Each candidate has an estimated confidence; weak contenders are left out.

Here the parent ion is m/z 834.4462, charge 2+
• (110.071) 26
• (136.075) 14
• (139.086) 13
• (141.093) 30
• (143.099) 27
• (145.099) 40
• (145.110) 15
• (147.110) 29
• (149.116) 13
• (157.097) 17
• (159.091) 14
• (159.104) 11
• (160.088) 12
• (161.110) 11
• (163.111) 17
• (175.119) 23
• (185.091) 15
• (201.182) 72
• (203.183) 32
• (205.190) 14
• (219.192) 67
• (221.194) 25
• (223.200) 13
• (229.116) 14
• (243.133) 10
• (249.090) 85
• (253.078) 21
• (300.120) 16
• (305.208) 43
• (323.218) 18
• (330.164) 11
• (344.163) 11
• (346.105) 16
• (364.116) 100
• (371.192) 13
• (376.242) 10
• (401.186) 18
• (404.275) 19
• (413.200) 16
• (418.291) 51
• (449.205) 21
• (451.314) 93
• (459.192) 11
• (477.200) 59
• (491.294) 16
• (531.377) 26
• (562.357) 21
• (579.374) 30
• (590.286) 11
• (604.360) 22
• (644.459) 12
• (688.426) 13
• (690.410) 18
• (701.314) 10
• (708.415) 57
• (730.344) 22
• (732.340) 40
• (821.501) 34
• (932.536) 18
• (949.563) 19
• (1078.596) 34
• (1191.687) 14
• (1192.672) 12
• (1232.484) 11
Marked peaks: y1 at 451.314, y2 at 579.374, y3 at 708.415, y4 at 821.501, y5 at 949.563, y6 at 1078.596, y7 at 1191.687, b2 at 249.090, b3 at 364.116, b4 at 477.200, b5 at 590.286, y3-H2O at 690.410, y5-NH3 at 932.536, b2-CH4SO at 185.091, b3-CH4SO at 300.120, b3-H2O at 346.105, b4-CH4SO at 413.200, b4-H2O at 459.192, b6-H2O at 701.314, a4 at 449.205, int(TDL) at 330.164, int(LEQ) at 371.192
Peptide call: M(ox)TDLLEQIEQK(itraq8)
Certainty: high
Also possible: none found
Molecular formula: C64[13C]7H122N17[15N]O25S
Monoisotopic mass: 1666.8754 Da
Precursor error: +1.4 ppm
Matched intensity: 43%
Bond coverage: 9 of 10
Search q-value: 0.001
Protein: Receptor expression-enhancing protein (C7M84_004899, A0A3R7PTC9)
Protein positions: 22-32
Protein's organism: Penaeus vannamei
Observed mass: 1666.878 Da

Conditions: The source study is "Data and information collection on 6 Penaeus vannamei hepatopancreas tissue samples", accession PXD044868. Organism(s): Penaeus vannamei. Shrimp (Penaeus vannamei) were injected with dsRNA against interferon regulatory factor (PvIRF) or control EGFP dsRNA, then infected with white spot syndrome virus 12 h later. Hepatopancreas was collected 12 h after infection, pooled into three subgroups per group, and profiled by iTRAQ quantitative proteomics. The sample: material: hepatopancreas; treatment: white spot syndrome virus infection; time: 12 h post infection. The digesting enzyme was trypsin. The instrument used was Q Exactive HF.